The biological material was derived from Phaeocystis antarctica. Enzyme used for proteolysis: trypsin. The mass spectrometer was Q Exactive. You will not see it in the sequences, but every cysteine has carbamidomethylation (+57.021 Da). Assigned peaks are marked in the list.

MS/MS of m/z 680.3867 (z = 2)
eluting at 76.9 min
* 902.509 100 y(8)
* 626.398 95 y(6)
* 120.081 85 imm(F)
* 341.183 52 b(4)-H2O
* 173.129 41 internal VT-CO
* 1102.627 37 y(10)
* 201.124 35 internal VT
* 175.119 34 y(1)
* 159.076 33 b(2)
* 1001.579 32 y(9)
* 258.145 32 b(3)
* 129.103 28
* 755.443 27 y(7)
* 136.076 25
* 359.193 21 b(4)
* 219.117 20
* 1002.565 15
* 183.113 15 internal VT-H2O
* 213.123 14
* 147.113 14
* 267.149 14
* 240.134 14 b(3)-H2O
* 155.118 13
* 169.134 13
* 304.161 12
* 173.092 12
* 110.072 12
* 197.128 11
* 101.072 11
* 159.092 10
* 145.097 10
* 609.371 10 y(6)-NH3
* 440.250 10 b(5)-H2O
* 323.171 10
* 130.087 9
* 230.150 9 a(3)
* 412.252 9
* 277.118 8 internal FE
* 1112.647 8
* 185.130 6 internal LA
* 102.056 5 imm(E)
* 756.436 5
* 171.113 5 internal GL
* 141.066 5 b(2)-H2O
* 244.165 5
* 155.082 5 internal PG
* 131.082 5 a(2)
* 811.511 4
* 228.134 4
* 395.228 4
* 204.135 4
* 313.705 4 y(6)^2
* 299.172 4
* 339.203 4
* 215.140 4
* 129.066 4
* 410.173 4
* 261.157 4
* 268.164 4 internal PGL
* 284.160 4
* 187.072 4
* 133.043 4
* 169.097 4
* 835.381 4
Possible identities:
* TGVTVFEPGLLAR [0.99]
PTMs: none
Calculated mass: 1358.7558 Da
Measured neutral mass: 1358.759 Da
Order taken from the database: T1-G2, P8-A12